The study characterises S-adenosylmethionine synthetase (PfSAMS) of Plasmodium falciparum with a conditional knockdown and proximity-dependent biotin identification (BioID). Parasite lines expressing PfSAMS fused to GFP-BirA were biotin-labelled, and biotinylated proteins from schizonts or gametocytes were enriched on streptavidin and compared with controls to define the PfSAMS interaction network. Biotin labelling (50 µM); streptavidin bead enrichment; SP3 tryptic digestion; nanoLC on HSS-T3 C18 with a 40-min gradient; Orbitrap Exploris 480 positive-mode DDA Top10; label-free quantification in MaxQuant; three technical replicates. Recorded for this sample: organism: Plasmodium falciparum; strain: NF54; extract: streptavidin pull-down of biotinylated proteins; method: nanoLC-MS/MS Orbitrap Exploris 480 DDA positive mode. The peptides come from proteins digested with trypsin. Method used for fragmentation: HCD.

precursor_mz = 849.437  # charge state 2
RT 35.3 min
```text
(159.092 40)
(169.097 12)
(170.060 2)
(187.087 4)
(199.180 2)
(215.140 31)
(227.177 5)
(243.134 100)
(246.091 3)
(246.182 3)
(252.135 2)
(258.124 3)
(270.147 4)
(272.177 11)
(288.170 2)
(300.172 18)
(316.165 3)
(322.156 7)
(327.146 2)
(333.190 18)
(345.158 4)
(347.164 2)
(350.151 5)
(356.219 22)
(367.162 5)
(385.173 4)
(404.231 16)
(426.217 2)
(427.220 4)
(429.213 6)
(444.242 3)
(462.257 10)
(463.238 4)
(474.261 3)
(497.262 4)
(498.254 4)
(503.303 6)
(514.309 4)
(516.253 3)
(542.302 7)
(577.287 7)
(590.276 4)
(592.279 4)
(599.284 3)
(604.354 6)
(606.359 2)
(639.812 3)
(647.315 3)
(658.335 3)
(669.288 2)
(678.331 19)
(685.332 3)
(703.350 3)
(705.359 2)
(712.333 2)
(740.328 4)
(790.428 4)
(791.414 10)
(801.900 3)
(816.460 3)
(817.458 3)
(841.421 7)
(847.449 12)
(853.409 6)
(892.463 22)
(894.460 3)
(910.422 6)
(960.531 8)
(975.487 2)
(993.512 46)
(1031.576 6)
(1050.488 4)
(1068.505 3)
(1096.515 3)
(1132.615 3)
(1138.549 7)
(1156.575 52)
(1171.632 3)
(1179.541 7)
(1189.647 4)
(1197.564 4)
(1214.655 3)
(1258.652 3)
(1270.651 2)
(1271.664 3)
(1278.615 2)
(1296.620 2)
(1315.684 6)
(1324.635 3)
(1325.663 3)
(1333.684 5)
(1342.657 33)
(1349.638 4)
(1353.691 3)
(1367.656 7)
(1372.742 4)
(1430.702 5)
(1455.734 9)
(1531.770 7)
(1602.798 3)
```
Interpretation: IEIWYTTITDESVK
Confidence: 0.99
Formula: C78H120N16O26; Bonds covered: 10 of 13; Observed mass: 1696.859 Da; Residues the ladder does not order: I1-E2, E11-S12, V13-K14
Identified fragments: 159.092 -> W immonium | 215.140 -> a2 | 243.134 -> b2 | 246.182 -> y2 | 272.177 -> int. IW-CO | 300.172 -> int. IW | 322.156 -> int. WY-CO | 350.151 -> int. WY | 356.219 -> b3 | 429.213 -> int. EIW | 444.242 -> y4-H2O | 462.257 -> y4 | 463.238 -> int. IWY | 497.262 -> y9++ | 542.302 -> b4 | 577.287 -> y5 | 592.279 -> int. EIWY | 678.331 -> y6 | 705.359 -> b5 | 791.414 -> y7 | 892.463 -> y8 | 993.512 -> y9 | 1156.575 -> y10 | 1324.635 -> y11-H2O | 1342.657 -> y11 | 1455.734 -> y12